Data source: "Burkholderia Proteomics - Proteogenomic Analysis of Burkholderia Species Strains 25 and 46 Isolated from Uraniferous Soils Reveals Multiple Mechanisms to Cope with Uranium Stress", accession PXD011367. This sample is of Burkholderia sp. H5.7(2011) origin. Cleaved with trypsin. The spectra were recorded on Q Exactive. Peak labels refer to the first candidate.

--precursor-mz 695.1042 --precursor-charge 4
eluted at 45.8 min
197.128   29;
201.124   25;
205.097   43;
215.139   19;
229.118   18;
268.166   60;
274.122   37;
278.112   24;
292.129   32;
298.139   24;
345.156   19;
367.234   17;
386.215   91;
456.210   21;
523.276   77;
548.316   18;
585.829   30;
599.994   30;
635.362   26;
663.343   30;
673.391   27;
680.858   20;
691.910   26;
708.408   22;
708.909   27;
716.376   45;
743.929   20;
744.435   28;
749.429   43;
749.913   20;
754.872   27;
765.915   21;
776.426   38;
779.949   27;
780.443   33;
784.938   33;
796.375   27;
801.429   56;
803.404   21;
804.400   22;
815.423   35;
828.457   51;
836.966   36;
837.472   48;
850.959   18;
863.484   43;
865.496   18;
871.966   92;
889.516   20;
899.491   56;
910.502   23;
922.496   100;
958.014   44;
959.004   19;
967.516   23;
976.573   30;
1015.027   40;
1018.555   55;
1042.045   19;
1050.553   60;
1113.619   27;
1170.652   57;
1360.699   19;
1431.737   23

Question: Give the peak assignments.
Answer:
201.124: int. TV
205.097: b2
229.118: int. DL
274.122: b3-H2O
292.129: b3
345.156: b4-H2O
386.215: y3
523.276: y4
585.829: y10^2
635.362: y11^2
691.910: y12^2
776.426: y14-NH3^2
784.938: y14^2
828.457: y15^2
863.484: y7
871.966: y16^2
922.496: y17^2
958.014: y18^2
976.573: y8
1015.027: y19^2
1042.045: y20-NH3^2
1050.553: y20^2
1113.619: y9
1170.652: y10
1360.699: y26^2

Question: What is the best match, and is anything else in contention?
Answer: GFSADTVANATSSADLVGHLNLIHPNR (99%)
Probable co-eluting peptide: ATLPVAVAGDGIEIIDSTGKR, 3+, precursor 695.05. Ions: y5 548.316, y6 663.343, y8 889.516, y9 1018.555, y14 1431.737